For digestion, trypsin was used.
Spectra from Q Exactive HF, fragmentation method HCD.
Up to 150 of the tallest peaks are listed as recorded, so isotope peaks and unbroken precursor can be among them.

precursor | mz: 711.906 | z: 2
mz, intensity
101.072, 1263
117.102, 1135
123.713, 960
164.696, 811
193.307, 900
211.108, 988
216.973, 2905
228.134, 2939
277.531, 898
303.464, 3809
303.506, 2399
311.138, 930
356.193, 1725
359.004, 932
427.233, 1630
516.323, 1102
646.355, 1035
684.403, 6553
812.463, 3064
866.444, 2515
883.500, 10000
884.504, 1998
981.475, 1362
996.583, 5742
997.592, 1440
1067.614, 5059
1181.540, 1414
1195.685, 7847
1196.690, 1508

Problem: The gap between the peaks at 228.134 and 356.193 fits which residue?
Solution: The residue matching the gap of 128.059 is glutamine (Q), residue mass 128.059.

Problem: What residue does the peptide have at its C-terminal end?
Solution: Arginine, i.e. R.

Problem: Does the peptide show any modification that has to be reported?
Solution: None to report.

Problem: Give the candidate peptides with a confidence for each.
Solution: VQQALAQPAVLER - almost certain, 99%

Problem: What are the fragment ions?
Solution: 684.403: y6, 812.463: y7, 883.500: y8, 996.583: y9, 1067.614: y10, 1195.685: y11, 228.134: b2, 356.193: b3, 427.233: b4, 211.108: b2-NH3, 101.072: Q immonium, 884.504: y8 M+1, 997.592: y9 M+1, 1196.690: y11 M+1

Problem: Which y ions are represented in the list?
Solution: y6, y7, y8, y9, y10 and y11.

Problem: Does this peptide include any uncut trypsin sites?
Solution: Missed sites: 0.

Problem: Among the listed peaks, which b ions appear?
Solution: b2, b3 and b4.

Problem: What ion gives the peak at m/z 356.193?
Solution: The signal at m/z 356.193 corresponds to b3, namely the first 3 residues (VQQ), charge 1+.